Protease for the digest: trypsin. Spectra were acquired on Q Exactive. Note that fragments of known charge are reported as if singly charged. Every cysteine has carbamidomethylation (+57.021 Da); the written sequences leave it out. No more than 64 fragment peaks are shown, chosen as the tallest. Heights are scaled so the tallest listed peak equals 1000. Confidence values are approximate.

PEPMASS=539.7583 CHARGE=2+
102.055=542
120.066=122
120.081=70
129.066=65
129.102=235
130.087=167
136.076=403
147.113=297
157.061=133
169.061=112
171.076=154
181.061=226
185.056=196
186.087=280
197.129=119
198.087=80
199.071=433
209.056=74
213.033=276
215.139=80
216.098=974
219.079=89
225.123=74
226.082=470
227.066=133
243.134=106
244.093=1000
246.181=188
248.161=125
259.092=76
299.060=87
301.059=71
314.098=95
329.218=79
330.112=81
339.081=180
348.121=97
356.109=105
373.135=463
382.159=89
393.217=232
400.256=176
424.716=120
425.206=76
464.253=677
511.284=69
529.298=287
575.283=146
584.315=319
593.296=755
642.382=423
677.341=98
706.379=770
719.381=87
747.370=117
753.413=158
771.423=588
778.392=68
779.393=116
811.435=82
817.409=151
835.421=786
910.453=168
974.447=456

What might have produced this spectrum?
NEELEAM[+15.9949]VK (99%)

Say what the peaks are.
{"102.055": "imm(E)", "129.102": "y1-H2O", "130.087": "y1-NH3", "147.113": "y1", "215.139": "int EL-CO", "216.098": "a2", "219.079": "int AM[+15.9949]", "225.123": "int EL-H2O", "226.082": "b2-H2O", "227.066": "b2-NH3", "243.134": "int EL", "244.093": "b2", "246.181": "y2", "259.092": "int EE", "329.218": "y3-CH4SO", "330.112": "int EAM[+15.9949]-H2O", "348.121": "int EAM[+15.9949]", "356.109": "b3-NH3", "373.135": "b3", "393.217": "y3", "400.256": "y4-CH4SO", "464.253": "y4", "529.298": "y5-CH4SO", "575.283": "y5-H2O", "593.296": "y5", "642.382": "y6-CH4SO", "706.379": "y6", "771.423": "y7-CH4SO", "817.409": "y7-H2O", "835.421": "y7"}

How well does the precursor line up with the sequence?
theoretical_mz=539.7579; error=+0.8 ppm.

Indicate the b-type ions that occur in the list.
b2 and b3.

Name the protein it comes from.
Myosin regulatory light chain 2, skeletal muscle isoform B (mylpfb, Q66I73), residues 65 to 73.